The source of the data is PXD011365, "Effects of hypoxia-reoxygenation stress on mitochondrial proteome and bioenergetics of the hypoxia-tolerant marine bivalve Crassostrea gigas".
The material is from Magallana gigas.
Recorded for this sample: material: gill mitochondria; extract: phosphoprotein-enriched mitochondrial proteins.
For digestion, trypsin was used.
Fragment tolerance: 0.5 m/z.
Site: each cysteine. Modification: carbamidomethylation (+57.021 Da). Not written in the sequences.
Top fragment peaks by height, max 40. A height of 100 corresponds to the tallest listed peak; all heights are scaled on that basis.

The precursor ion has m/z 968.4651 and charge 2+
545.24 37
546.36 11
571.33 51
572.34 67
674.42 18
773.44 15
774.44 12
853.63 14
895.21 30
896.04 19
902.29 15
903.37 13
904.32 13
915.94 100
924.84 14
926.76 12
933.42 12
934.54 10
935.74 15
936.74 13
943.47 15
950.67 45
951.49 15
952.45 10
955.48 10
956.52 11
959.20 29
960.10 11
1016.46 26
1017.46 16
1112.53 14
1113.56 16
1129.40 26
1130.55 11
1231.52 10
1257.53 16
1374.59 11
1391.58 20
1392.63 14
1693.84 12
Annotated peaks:
y5	545.24
y5 M+1	546.36
y6	674.42
y7	773.44
y8 or b8-18	902.29
parent-18^2	959.20
y9	1016.46
y9 M+1	1017.46
y10-17	1112.53
y10	1129.40
y10 M+1	1130.55
y11	1257.53
b12-17	1374.59
b12	1391.58
b12 M+1	1392.63
y15	1693.84
Putative IDs:
#1 NQGSEYQLNEVEPLSTK | near certain, 99%
Modified residues: none
Elemental formula: C82H130N22O32
Calculated monoisotopic mass: 1934.9222 Da
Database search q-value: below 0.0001